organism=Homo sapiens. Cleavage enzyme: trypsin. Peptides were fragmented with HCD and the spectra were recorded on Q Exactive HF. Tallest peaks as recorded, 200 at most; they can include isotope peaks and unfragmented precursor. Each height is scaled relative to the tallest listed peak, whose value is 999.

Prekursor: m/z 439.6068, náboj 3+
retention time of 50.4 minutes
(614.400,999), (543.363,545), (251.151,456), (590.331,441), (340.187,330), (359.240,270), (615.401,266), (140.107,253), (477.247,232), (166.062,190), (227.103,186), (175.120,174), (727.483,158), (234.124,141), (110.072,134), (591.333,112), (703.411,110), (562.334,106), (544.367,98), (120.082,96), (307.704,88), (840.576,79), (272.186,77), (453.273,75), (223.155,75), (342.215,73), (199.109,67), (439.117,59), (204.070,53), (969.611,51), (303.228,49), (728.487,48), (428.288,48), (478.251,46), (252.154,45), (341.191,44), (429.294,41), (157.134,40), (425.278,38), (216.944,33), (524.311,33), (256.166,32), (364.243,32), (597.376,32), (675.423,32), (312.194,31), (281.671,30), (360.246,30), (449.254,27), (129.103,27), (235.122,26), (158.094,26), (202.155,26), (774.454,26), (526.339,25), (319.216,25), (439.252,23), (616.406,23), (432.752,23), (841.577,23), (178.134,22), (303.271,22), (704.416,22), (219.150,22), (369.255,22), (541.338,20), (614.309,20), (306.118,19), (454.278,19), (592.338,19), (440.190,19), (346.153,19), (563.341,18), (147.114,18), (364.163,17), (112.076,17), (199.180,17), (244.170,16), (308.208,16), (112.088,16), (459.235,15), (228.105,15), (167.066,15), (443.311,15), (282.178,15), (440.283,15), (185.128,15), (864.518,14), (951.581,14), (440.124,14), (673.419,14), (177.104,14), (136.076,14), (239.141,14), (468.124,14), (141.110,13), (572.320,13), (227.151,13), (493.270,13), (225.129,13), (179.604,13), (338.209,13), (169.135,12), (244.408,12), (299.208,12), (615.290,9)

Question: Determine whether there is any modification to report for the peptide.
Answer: Yes. The peptide carries the following: propionylation on K8 and propionylation on K9.

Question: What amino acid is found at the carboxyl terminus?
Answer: Arginine (R).

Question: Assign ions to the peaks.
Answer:
110.07  immonium H
112.09  immonium R-NH3
157.13  int. LA-CO
158.09  y1-NH3
175.12  y1
185.13  int. LA
199.11  int. PE-CO
223.16  a2
227.10  int. PE
228.11  int. PE isotope
251.15  b2
252.15  b2 isotope
256.17  int. AK[Propionyl]
272.19  y3++
307.70  y4++
308.21  y4++ isotope
340.19  int. PEL
341.19  int. PEL isotope
342.22  y2-NH3
346.15  int. HPE-H2O
359.24  y2
360.25  y2 isotope
364.16  int. HPE
364.24  y5++
449.25  a4
453.27  int. PELL
454.28  int. PELL isotope
459.24  b4-H2O
477.25  b4
478.25  b4 isotope
524.31  int. PELLA
526.34  y3-NH3
543.36  y3
544.37  y3 isotope
562.33  a5
563.34  a5 isotope
572.32  b5-H2O
590.33  b5
591.33  b5 isotope
592.34  b5 2nd isotope
597.38  y4-NH3
614.40  y4
615.40  y4 isotope
616.41  y4 2nd isotope
675.42  a6
703.41  b6
704.42  b6 isotope
727.48  y5
728.49  y5 isotope
774.45  b7
840.58  y6
841.58  y6 isotope
969.61  y7

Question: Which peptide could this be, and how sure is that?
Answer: {"IHPELLAK[Propionyl]K[Propionyl]R": 0.90}

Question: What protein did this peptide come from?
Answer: Core histone macro-H2A.2 (MACROH2A2, Q9P0M6), residues 109 to 118; number of other genes with the same peptide: 1.

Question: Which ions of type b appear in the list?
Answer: b2, b4, b5, b6 and b7.